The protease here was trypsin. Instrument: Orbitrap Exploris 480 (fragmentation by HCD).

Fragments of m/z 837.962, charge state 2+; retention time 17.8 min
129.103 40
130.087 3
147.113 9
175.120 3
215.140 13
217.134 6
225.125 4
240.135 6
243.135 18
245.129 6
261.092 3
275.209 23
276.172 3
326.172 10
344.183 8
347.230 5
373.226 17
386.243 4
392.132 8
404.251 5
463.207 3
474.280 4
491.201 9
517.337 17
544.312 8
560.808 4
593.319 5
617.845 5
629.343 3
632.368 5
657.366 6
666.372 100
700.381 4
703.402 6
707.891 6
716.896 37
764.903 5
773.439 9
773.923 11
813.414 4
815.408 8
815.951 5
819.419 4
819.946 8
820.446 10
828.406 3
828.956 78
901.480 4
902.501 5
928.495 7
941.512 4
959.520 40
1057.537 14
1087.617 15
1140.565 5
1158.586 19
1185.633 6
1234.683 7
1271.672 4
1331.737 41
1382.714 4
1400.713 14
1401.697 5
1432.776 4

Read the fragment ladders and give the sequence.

Precursor (2+) at m/z 837.962: neutral mass 1673.909 Da.

y ions, from the C-terminus, starting at water plus a proton (19.018):
y1 147.113: +128.095 = K
y2 275.209: +128.096 = K
y3 404.251: +129.042 = E
y4 517.337: +113.086 = L/I
y5 632.368: +115.031 = D
y6 703.402: +71.034 = A
y8 902.501: +199.099 = possibly A + Q (order not shown)
y9 959.520: +57.019 = G
y10 1087.617: +128.097 = K
y11 1234.683: +147.066 = F
y12 1331.737: +97.054 = P
y13 1432.776: +101.039 = T
Taking the last y ion from MH+ leaves 242.14 = possibly E + L/I, or K + N (order not shown)

With a proton (1.007) as the starting point, the b ladder from the N-terminus reads:
b2 243.135: +242.128 = possibly E + L/I, or K + N (order not shown)
b3 344.183: +101.048 = T
b ion 901.480: +557.297 = a gap (residues unknown)
b ion 1158.586: +257.106 = possibly A + W, or E + Q (order not shown)
b ion 1271.672: +113.086 = L/I
b ion 1400.713: +129.041 = E
MH+ less water exceeds the last b ion by 256.19, corresponding to maybe K + K

Between the cleavages of b 901.480 and y 902.501, by the precursor mass: 128.06 = Q
Between the cleavages of b 901.480 and y 703.402, by the precursor mass: 71.04 = A

Combined: {242.128}TPFKGQAADLEKK. These steps give only the mass of each gap. I and L are not distinguished.

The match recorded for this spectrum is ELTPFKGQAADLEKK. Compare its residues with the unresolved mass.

242.128 = EL (calculated 242.127)
The peptide's calculated mass is 1673.899 Da.

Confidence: very high
Annotation: 129.103 is y1-H2O | 130.087 is y1-NH3 | 147.113 is y1 | 215.140 is a2 | 217.134 is internal-PF-CO | 225.125 is b2-H2O | 243.135 is b2 | 245.129 is internal-PF | 275.209 is y2 | 276.172 is internal-FK | 326.172 is b3-H2O | 344.183 is b3 | 373.226 is internal-PFK | 386.243 is y3-H2O | 404.251 is y3 | 517.337 is y4 | 544.312 is y10++ | 617.845 is y11++ | 629.343 is internal-PFKGQA | 632.368 is y5 | 657.366 is y12-H2O++ | 666.372 is y12++ | 703.402 is y6 | 707.891 is y13-H2O++ | 716.896 is y13++ | 764.903 is b14++ | 773.439 is y14++ | 828.956 is parent-H2O++ | 901.480 is b8 | 902.501 is y8 | 941.512 is y9-H2O | 959.520 is y9 | 1087.617 is y10 | 1140.565 is b11-H2O | 1158.586 is b11 | 1234.683 is y11 | 1271.672 is b12 | 1331.737 is y12 | 1400.713 is b13 | 1432.776 is y13